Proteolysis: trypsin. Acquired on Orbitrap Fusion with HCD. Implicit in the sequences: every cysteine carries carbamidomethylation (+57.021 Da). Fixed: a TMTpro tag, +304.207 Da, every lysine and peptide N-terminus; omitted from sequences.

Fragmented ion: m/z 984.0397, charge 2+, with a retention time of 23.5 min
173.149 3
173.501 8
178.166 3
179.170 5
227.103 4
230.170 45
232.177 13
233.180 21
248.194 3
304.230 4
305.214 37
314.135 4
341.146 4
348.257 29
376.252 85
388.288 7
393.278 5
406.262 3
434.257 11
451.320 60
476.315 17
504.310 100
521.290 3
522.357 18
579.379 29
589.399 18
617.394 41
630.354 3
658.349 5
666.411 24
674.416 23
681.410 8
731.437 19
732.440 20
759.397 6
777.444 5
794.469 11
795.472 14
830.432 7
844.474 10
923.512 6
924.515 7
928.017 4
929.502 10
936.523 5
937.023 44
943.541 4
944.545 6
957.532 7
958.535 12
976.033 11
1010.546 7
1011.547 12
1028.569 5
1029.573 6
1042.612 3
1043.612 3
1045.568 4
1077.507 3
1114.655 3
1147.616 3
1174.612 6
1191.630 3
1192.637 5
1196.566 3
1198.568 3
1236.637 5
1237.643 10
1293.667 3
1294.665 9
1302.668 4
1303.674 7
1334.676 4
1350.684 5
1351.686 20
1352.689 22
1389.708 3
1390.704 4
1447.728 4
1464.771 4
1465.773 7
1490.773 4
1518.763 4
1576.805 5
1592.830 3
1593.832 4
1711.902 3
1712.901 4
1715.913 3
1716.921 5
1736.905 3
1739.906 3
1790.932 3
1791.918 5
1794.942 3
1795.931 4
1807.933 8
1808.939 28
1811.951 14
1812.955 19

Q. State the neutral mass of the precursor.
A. The neutral mass is 1966.065 Da, from (m/z − 1.00728) × 2.

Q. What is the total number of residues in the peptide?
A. 14 residues long.

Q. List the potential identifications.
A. AQIGGPESEQSGAK (confidence 0.99)

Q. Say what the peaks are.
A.
PE internal	227.10
whole tag	305.21
PES internal	314.14
GGPE internal	341.15
a1	348.26
b1	376.25
y1	451.32
a2	476.32
b2	504.31
y2	522.36
y3	579.38
a3	589.40
b3	617.39
y4	666.41
b4	674.42
b5	731.44
y5-NH3	777.44
y5	794.47
y6	923.51
y6 13C	924.52
b7	957.53
y7	1010.55
y9	1236.64
y10	1293.67
y11	1350.68

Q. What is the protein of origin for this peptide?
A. Heat shock protein beta-1 (Hspb1, P42930), residues 193 to 206.

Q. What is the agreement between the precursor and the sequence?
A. Theoretical m/z 984.0381; mass error +1.6 ppm.

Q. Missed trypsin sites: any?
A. No missed sites.

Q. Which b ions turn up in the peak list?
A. b1, b2, b3, b4, b5 and b7.